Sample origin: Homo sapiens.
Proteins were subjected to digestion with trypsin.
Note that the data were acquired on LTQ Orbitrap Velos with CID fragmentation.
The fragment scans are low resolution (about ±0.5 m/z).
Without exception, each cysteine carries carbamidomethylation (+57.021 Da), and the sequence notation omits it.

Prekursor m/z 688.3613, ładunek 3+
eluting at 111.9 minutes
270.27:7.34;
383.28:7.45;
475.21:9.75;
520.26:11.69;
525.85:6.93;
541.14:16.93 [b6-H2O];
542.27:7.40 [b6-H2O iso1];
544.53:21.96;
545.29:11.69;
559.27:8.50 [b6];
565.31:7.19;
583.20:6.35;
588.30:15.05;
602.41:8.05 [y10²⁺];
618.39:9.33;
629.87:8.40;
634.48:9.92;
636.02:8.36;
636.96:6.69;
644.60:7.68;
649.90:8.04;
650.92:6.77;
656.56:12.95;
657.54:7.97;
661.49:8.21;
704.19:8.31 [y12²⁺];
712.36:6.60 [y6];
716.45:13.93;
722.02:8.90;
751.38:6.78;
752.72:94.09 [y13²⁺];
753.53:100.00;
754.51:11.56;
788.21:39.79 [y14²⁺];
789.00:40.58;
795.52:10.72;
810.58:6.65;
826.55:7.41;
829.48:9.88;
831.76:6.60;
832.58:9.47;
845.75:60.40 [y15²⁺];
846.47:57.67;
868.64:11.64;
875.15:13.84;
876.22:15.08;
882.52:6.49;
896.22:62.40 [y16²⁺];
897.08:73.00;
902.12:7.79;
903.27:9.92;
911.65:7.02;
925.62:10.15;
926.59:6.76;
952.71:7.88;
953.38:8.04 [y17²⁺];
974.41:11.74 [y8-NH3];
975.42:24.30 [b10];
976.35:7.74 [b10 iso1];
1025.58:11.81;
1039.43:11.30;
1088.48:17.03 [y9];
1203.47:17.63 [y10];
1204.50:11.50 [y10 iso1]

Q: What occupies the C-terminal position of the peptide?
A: R, arginine.

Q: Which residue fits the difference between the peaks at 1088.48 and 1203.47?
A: The separation is 114.99, consistent with aspartate (D) at residue mass 115.03.

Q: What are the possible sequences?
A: GTITDAPGFDPLR(+10.01)DAEVLR(+10.01), secure, 99%

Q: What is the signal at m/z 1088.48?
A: For m/z 1088.48, the assignment is y9: the last 9 residues (PLRDAEVLR), charge 1+.

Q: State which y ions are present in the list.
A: y6, y9, y10, y12, y13, y14, y15, y16 and y17.